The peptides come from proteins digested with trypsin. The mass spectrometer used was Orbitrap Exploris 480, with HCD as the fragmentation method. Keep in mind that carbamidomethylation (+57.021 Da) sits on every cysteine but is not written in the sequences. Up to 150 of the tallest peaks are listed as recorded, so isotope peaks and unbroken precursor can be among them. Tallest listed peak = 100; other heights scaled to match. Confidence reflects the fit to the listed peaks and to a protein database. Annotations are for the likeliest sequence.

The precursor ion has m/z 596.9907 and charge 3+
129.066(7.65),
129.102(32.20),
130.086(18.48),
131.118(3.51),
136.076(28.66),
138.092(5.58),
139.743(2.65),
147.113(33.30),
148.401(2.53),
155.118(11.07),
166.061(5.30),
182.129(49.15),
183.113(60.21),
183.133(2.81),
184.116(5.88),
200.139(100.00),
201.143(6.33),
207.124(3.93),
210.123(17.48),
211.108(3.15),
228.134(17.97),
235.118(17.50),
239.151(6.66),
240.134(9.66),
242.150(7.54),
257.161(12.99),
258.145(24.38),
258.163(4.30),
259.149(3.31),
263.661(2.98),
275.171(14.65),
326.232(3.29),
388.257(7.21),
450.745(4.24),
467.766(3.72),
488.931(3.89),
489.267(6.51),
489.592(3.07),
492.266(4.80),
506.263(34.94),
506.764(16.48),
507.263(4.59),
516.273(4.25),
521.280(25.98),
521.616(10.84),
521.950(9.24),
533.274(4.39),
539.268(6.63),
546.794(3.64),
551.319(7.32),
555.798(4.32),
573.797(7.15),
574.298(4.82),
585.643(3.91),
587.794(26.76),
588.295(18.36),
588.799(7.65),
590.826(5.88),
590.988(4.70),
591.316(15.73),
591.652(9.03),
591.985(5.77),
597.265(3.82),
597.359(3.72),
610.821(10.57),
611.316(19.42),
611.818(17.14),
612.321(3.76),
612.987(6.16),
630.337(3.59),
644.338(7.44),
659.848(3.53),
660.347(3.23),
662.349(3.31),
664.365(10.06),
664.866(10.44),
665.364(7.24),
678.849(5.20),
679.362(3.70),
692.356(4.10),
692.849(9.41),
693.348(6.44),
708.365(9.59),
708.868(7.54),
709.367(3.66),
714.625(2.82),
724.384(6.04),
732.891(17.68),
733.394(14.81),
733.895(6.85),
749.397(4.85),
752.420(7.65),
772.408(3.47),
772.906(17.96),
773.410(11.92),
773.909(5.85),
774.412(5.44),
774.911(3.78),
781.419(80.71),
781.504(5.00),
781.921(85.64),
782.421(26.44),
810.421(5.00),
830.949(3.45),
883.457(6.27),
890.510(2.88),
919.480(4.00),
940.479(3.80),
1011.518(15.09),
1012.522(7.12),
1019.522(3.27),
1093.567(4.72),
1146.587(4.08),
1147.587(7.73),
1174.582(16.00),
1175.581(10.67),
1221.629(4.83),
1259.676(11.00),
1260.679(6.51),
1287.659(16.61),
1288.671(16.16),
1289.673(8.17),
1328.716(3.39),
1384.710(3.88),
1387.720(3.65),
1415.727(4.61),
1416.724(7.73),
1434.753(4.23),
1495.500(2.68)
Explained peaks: 200.139 a2 | 781.921 y12++ 13C | 781.419 y12++ | 147.113 y1 | 129.102 y1-H2O | 136.076 imm. Y | 782.421 y12++ 13C2 | 521.280 y12+++ | 258.145 y2-NH3 | 611.316 b10-NH3++ | 130.086 y1-NH3 | 228.134 b2 | 772.906 y12-NH3++ | 732.891 y11++ | 235.118 internal-PH | 210.123 b2-H2O | 611.818 b10-NH3++ 13C | 591.316 precursor-NH3+++ | 733.394 y11++ 13C | 275.171 y2 | 257.161 y2-H2O | 773.410 y12-NH3++ 13C | 521.616 y12+++ 13C | 610.821 b10-H2O++ | 664.866 y10++ 13C | 664.365 y10++ | 692.849 b11-NH3++ | 521.950 y12+++ 13C2 | 591.652 precursor-NH3+++ 13C | 752.420 internal-PHFRTI | 242.150 internal-LQ | 551.319 y4 | 665.364 y10++ 13C2 | 388.257 y3 | 733.895 y11++ 13C2 | 489.267 y11+++ 13C | 693.348 b11-NH3++ 13C | 201.143 a2 13C | 724.384 y11-NH3++ | 590.826 y9++ | 773.909 y12-NH3++ 13C2 | 591.985 precursor-NH3+++ 13C2 | 138.092 y2++ | 774.412 y12-NH3++ 13C3 | 810.421 y6 | 749.397 b12-NH3++ | 1221.629 b10-NH3 | 1093.567 b9-NH3 | 590.988 precursor-H2O+++ | 533.274 internal-QYLQ | 555.798 b9++ | 258.163 y2-H2O 13C | 692.356 b11-H2O++ | 207.124 internal-PH-CO | 488.931 y11+++ | 612.321 b10-NH3++ 13C2 | 546.794 b9-H2O++ | 772.408 y12-H2O++ | 830.949 y13++ | 662.349 y5-NH3 | 259.149 y2-NH3 13C | 211.108 b2-NH3
Candidates, best first: {"QVPHFRTIMQYLQK": 0.99}
Modified residues: none; Calculated mass: 1787.9505 Da; Precursor error: -0.1 ppm; Backbone bonds with an ion: 11 of 13; Residues the ladder does not order: R6-I8